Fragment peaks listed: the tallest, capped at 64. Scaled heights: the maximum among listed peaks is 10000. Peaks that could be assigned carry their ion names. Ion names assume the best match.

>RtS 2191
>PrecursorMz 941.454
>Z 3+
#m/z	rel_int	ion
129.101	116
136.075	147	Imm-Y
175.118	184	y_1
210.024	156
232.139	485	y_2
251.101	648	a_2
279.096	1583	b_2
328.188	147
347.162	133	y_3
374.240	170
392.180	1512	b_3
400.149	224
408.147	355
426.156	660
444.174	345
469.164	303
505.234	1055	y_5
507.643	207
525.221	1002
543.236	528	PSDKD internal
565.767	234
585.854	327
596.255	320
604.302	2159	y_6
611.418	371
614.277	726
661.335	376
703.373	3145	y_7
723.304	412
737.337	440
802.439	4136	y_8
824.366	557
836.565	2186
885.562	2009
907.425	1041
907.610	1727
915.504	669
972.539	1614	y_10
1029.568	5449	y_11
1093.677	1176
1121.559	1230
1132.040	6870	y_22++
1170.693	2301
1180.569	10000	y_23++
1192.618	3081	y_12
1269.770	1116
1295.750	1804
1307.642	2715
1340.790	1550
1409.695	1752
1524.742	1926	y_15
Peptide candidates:
1. DYLAPPPSDKDVASC[Propionamide]YGGIVVVSADGR: 70%
Observed mass: 2821.340 Da

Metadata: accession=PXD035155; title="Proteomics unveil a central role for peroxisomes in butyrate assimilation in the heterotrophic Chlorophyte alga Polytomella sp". The specimen is from Polytomella sp. SAG 198.80. The sample: strain: SAG 198.80; material: cells; medium: HAP medium with acetate (1 gC/L); time: exponential growth phase. Proteins were proteolysed with trypsin. Instrument = Q Exactive HF.